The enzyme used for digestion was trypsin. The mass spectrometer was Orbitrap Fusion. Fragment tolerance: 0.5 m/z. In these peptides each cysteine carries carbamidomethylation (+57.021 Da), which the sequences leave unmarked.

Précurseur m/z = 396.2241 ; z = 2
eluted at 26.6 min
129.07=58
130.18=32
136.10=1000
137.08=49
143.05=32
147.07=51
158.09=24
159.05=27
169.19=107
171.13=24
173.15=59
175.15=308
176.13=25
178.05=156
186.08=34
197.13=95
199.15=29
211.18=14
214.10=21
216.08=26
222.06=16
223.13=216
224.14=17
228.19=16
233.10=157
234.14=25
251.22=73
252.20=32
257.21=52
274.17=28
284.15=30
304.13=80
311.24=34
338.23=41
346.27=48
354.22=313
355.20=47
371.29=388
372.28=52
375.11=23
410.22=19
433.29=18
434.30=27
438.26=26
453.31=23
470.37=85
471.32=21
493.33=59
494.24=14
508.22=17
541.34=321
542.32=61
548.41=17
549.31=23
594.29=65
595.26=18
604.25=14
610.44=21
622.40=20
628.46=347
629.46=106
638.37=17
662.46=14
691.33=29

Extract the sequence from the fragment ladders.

Since the precursor at m/z 396.2241 has charge 2+, its neutral mass is 790.434 Da.

Here is the y series, read from the C-terminus and starting from water plus a proton (19.018):
y1 175.15: +156.13 = R
y2 274.17: +99.02 = V
y3 371.29: +97.12 = P
y4 470.37: +99.08 = V
y5 541.34: +70.97 = A
y6 628.46: +87.12 = S
Step from the last y ion to MH+: 162.98 = Y

The matched peptide reads YSAVPVR and has a calculated mass of 790.434 Da.

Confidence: near certain, 99%
Peak labels:
  371.29 y3
  628.46 y6
  541.34 y5
  354.22 y3-NH3
  175.15 y1
  223.13 a2
  233.10 b2-H2O
  629.46 y6 13C
  470.37 y4
  304.13 b3-H2O
  251.22 b2
  542.32 y5 13C
  257.21 y2-NH3
  372.28 y3 13C
  355.20 y3-NH3 13C
  274.17 y2
  158.09 y1-NH3
  453.31 y4-NH3
  610.44 y6-H2O
  471.32 y4 13C